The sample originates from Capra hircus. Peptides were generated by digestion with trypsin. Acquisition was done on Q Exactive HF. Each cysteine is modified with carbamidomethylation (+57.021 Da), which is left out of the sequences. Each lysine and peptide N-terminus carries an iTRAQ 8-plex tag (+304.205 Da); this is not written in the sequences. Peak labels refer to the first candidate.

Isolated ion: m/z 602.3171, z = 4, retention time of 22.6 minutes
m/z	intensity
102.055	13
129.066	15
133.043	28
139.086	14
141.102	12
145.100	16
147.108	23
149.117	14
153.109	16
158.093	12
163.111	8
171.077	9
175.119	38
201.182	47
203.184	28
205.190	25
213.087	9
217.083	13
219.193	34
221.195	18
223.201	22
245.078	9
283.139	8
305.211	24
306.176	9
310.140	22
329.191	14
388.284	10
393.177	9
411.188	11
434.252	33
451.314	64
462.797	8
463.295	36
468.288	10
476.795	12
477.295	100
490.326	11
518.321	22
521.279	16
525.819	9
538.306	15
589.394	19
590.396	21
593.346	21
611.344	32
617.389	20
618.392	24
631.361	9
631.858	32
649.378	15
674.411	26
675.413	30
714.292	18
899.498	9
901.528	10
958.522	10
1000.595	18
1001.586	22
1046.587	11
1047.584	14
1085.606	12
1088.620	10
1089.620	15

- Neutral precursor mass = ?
  From (m/z − 1.00728) × 4 we get 2405.239 Da.

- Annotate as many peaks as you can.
  451.31 [y(1) +K], 611.34 [y(2) +C], 306.18 [y(2)++], 434.25 [b(1) +E], 521.28 [b(2) +S], 477.30 [b(3)++ +K], 525.82 [b(4)++ +P], 631.86 [b(6)++ +PD], 468.29 [b(3)-H2O++], 310.14 [int. PPD], 617.39 [int. SKP], 102.06 [E immonium], 133.04 [C(cam) immonium], 305.21 [whole tag]

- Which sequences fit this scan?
  ESKPPDTSTDECK
Match confidence: secure, 99%

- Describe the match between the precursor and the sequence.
  By calculation the m/z is 602.3201, which means an error of -5.0 ppm.

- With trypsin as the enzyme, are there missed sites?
  No missed cleavages.

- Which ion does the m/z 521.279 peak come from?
  The ion b(2) gives the peak at m/z 521.279; it corresponds to the first 2 residues (ES), charge 1+.